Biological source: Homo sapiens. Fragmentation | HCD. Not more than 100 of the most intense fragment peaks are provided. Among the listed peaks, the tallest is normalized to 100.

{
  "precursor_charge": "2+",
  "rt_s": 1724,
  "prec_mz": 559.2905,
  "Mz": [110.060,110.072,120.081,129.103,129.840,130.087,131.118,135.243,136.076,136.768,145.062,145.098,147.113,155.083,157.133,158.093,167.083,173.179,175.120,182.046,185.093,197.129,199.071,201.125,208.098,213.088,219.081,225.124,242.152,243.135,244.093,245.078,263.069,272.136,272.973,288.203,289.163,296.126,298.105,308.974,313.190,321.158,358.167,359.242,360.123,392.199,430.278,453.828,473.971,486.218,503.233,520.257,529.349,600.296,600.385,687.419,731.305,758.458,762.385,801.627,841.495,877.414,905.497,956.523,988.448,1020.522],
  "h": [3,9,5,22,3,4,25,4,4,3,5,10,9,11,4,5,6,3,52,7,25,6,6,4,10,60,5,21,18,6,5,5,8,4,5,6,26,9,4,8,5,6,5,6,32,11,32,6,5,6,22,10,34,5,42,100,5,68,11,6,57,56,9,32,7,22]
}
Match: PDM[+15.9949]ASAVAAIR, secure, 99%
PTMs: oxidation on M3
Calculated mass: 1116.5597 Da
Precursor error: +6.0 ppm
Share of listed intensity explained: 61%
Species: Homo sapiens
Measured neutral mass: 1116.566 Da
Order not shown by the fragments: none
Assigned peaks: y1-NH3 (158.09), y1 (175.12), a2 (185.09), b2 (213.09), M[+15.9949]A internal (219.08), AVA internal (242.15), DM[+15.9949] internal (263.07), y2 (288.20), b3-CH4SO (296.13), AVAA internal (313.19), y3 (359.24), b3 (360.12), y4 (430.28), y5 (529.35), y6 (600.39), y7 (687.42), y8 (758.46), y9-CH4SO (841.50), y9 (905.50), y10-CH4SO (956.52), y10 (1020.52)